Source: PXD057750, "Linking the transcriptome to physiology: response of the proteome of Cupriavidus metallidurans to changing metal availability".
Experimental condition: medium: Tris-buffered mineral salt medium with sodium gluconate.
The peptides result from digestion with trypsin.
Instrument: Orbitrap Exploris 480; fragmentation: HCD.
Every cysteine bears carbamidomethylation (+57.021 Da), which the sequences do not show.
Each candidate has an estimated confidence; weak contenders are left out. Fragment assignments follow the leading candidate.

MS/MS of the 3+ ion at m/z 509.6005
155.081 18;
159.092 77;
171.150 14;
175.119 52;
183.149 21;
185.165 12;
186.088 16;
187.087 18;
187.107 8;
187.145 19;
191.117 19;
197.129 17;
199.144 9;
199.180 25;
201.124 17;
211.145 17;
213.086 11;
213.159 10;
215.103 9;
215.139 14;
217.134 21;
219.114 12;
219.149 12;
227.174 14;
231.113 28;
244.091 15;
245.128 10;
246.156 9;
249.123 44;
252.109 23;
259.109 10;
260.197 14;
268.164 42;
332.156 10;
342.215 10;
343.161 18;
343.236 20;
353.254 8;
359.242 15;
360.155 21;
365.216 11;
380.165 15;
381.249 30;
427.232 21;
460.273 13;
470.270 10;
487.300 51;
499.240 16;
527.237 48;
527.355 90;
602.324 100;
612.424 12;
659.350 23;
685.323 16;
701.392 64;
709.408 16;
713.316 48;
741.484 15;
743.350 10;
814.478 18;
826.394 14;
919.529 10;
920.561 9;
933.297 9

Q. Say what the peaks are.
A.
m/z 175.119: y1
m/z 246.156: y2
m/z 359.242: y3
m/z 487.300: y4
m/z 602.324: y5
m/z 701.392: y6
m/z 814.478: y7
m/z 252.109: b2
m/z 380.165: b4
m/z 527.237: b5
m/z 713.316: b6
m/z 826.394: b7
m/z 342.215: y3-NH3
m/z 470.270: y4-NH3
m/z 499.240: a5
m/z 685.323: a6
m/z 343.161: int. VDQ
m/z 159.092: immonium W

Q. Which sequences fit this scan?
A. HNAGFWLVDQLAR, 0.99

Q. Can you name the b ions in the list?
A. b2, b4, b5, b6 and b7.

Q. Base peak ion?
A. The peak at m/z 602.324 is assigned to y5, which represents the last 5 residues (DQLAR), charge 1+.